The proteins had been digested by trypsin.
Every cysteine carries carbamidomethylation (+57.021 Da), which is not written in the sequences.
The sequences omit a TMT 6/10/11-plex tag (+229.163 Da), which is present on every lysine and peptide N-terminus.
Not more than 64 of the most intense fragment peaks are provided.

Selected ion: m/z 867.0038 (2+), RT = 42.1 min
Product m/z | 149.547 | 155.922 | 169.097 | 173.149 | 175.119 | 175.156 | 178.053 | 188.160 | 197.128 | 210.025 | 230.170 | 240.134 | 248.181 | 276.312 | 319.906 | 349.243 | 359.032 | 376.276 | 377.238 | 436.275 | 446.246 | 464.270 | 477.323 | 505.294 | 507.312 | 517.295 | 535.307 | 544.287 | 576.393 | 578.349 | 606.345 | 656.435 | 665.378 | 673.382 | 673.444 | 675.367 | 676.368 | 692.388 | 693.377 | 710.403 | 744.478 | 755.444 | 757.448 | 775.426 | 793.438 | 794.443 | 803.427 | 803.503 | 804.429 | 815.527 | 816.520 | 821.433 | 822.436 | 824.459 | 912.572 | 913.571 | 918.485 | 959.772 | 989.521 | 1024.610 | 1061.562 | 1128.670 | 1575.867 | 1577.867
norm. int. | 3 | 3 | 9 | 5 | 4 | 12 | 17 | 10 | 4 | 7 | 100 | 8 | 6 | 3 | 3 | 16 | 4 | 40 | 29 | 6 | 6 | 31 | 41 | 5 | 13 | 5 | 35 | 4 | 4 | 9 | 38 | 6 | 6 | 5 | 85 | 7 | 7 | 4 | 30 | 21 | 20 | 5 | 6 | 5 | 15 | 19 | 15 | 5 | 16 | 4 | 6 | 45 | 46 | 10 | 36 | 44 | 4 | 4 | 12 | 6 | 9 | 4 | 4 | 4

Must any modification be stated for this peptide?
No, none to report.

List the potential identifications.
FSAASQPAAPVTK (very strong, 99%)

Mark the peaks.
{"169.097": "int. PA", "197.128": "int. PV", "230.170": "cleaved tag", "240.134": "int. PAA", "349.243": "a1", "376.276": "y1", "377.238": "b1", "436.275": "a2", "464.270": "b2", "477.323": "y2", "507.312": "a3", "517.295": "b3-H2O", "535.307": "b3", "576.393": "y3", "578.349": "a4", "606.345": "b4", "665.378": "a5", "673.444": "y4", "675.367": "b5-H2O", "693.377": "b5", "744.478": "y5", "793.438": "a6", "803.427": "b6-H2O", "821.433": "b6", "822.436": "b6 isotope", "912.572": "y7", "918.485": "b7", "989.521": "b8"}

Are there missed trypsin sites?
No.

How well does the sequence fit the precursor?
Theory gives m/z 867.0035; the error is then +0.3 ppm.